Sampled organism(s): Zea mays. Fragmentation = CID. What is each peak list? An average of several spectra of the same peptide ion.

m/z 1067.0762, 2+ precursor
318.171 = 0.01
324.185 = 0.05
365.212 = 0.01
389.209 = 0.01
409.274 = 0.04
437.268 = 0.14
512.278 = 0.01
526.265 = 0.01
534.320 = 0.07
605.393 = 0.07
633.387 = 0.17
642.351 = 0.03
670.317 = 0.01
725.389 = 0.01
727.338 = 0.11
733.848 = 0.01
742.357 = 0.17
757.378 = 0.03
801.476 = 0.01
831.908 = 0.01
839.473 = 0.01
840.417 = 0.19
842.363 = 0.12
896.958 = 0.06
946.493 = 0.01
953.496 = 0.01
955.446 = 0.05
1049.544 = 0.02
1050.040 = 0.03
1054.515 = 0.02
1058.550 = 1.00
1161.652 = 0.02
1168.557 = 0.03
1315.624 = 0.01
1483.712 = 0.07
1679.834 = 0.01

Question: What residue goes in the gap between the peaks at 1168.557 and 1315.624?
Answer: A gap of 147.067 fits phenylalanine (F), residue mass 147.068.

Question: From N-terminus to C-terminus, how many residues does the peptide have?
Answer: 21 residues.

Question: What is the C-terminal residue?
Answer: K = lysine.

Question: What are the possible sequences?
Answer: QLVLPVPAFNVIN[Deamidated]GGSHAGNK (confident)

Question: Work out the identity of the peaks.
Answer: p-17^2 at 1058.550 | y17^2 at 840.417 | y15^2 at 742.357 | b6-17 at 633.387 | b4-17 at 437.268 | y9 at 842.363 | y8 at 727.338 | y15 at 1483.712 | b5-17 at 534.320 | y18^2 at 896.958 | b3-17 at 324.185 | y10 at 955.446 | VLPV internal at 409.274 | PAFNVI internal at 642.351 | y12 at 1168.557 | b11-17 at 1161.652 | y11 at 1054.515 | y13 at 1315.624 | y7 at 670.317 | y4 at 389.209 | b8-17 at 801.476 | PVPA internal at 365.212 | y17-17^2 at 831.908 | y15-17^2 at 733.848 | y3 at 318.171 | y17 at 1679.834 | y5 at 526.265 | PVPAF internal at 512.278 | y19^2 at 946.493

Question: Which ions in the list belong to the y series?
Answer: y3, y4, y5, y7, y8, y9, y10, y11, y12, y13, y15, y17, y18 and y19.

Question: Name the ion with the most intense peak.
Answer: m/z 1058.550, ion p-17^2, the whole peptide after loss of ammonia.

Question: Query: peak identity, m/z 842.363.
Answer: m/z 842.363 represents y9, namely the last 9 residues (NGGSHAGNK), charge 1+.

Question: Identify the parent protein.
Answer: Enolase 2 (ENO2, P42895), residues 148 to 168.